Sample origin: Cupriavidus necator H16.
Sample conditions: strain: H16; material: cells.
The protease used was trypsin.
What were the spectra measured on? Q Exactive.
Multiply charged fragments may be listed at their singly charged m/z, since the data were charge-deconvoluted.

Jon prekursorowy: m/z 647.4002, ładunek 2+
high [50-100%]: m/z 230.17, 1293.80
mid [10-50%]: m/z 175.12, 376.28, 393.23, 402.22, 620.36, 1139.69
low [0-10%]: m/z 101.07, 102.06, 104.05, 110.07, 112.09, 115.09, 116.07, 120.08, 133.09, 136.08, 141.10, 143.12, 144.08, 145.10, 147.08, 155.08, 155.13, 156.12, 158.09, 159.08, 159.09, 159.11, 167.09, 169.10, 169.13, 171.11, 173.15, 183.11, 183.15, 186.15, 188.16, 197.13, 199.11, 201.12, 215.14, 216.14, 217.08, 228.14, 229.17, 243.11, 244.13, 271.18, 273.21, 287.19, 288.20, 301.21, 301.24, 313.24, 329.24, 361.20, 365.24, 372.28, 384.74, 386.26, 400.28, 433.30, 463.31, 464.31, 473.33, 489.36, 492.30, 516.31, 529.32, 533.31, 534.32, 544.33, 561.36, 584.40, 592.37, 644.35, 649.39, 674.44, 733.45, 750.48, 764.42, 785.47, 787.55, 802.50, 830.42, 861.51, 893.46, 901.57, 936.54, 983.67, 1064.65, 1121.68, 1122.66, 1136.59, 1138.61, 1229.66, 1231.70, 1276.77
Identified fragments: 101.07 imm. Q | 136.08 imm. Y | 230.17 whole tag | 365.24 a1 | 376.28 y1 | 393.23 b1 | 433.30 y2 | 464.31 a2 | 492.30 b2 | 544.33 y3-NH3 | 561.36 y3 | 592.37 a3 | 620.36 b3 | 674.44 y4 | 733.45 b4 | 785.47 y5-NH3 | 802.50 y5 | 861.51 b5 | 901.57 y6 | 1293.80 precursor
Potential peptides:
  [+229.1629]-YVQLQGK[+229.1629] [almost certain]
Modified residues: a TMT 6/10/11-plex tag on the N-terminus and a TMT 6/10/11-plex tag on K7
Molecular formula: C54[13C]8H102N12[15N]2O15
Calculated monoisotopic mass: 1292.7858 Da
Bonds covered: 6 of 6
Protein's organism: Cupriavidus necator
Peptide ends: one end was not made by the enzyme